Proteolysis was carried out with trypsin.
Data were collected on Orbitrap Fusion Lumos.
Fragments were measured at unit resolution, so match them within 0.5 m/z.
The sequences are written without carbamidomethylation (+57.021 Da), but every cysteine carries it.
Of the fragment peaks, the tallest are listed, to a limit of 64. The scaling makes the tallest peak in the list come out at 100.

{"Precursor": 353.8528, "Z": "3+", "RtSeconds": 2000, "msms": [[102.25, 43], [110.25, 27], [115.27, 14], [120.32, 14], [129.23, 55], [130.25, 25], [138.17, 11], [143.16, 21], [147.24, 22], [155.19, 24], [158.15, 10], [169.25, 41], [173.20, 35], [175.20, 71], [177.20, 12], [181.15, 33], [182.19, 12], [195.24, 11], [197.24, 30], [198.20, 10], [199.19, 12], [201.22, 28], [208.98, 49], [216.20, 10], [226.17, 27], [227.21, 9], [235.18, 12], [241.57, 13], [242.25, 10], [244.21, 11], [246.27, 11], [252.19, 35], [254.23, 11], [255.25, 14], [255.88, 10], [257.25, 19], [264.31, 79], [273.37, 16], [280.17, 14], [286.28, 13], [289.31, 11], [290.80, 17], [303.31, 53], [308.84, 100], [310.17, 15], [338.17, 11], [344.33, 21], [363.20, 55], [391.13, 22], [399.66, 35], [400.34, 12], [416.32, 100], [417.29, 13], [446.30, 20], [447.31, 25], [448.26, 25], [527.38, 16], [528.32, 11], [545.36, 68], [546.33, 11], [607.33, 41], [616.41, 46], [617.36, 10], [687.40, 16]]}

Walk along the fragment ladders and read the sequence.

A precursor at m/z 353.8528 with charge 3+ means a neutral mass of 1058.537 Da.

Reading from the C-terminal end, the y series starts at water plus a proton (19.018):
y1 175.20: +156.18 = R
y2 303.31: +128.11 = K/Q
y3 416.32: +113.01 = L/I
y4 545.36: +129.04 = E
y5 616.41: +71.05 = A
y6 687.40: +70.99 = A
Beyond the last y ion, up to the whole peptide (MH+): 372.14 = a mass that would fit W + W

The steps fix <372.14>AAEL(K/Q)R, where a mass stands for residues that they leave open. Mass does not tell L from I, so L stands for either.

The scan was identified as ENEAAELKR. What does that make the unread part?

372.14 Da is ENE, whose residues add up to 372.128.
The whole peptide comes to 1058.536 Da, against 1058.537 measured.

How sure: 99%
Annotated peaks:
158.15 y1-NH3
175.20 y1
244.21 b2
273.37 y4++
303.31 y2
308.84 y5++
344.33 y6++
416.32 y3
417.29 y3 isotope
545.36 y4
546.33 y4 isotope
616.41 y5
617.36 y5 isotope
687.40 y6